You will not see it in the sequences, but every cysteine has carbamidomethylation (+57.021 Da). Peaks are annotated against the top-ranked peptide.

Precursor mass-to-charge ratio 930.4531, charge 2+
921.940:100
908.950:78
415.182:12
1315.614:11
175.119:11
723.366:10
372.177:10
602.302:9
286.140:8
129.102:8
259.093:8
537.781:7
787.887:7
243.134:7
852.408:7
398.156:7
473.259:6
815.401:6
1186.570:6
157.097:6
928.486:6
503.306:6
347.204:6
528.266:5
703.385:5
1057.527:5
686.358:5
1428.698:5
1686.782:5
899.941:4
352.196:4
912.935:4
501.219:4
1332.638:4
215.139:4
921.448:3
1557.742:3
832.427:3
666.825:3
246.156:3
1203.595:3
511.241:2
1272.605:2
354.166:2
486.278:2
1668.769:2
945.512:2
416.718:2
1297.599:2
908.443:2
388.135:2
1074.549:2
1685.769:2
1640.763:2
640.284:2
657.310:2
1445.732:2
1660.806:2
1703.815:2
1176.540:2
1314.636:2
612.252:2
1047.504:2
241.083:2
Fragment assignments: 175.119 = y1, 246.156 = y2, 347.204 = y3, 503.306 = y4, 703.385 = y6, 832.427 = y7, 416.718 = y7^2+, 945.512 = y8, 473.259 = y8^2+, 1074.549 = y9, 537.781 = y9^2+, 1203.595 = y10, 602.302 = y10^2+, 1332.638 = y11, 666.825 = y11^2+, 1445.732 = y12, 723.366 = y12^2+, 787.887 = y13^2+, 1703.815 = y14, 852.408 = y14^2+, 157.097 = b1, 286.140 = b2, 415.182 = b3, 528.266 = b4, 657.310 = b5, 486.278 = y4-NH3, 686.358 = y6-NH3, 815.401 = y7-NH3, 928.486 = y8-NH3, 1057.527 = y9-NH3, 1186.570 = y10-NH3, 1314.636 = y11-H2O, 1315.614 = y11-NH3, 1428.698 = y12-NH3, 1557.742 = y13-NH3, 1686.782 = y14-NH3, 1668.769 = b14-NH3, 129.102 = a1, 921.448 = precursor-H2O^2+, 921.940 = precursor-NH3^2+, 215.139 = internal-EL-CO, 241.083 = internal-EE-H2O, 243.134 = internal-EL, 259.093 = internal-EE, 354.166 = internal-EEL-H2O, 372.177 = internal-EEL, 388.135 = internal-EEE, 501.219 = internal-EELE
Match: [+43.0058]-IEELEEELEAERTAR
Estimated probability: 0.99
Could also be: n/a
PTMs: carbamylation on the N-terminus
Precursor mass error: +0.4 ppm
Share of listed intensity explained: 74%
Precursor neutral mass: 1858.892 Da
Order taken from the database: A10-E11

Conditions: Species sampled: Homo sapiens. Sample details: clinical group: histologically normal; time: fetal; material: heart; extract: basic reversed-phase peptide fractionation; method: basic reversed-phase fractionation, LTQ Orbitrap Elite; fraction: 01. Cleaved with trypsin. Fragmentation: HCD.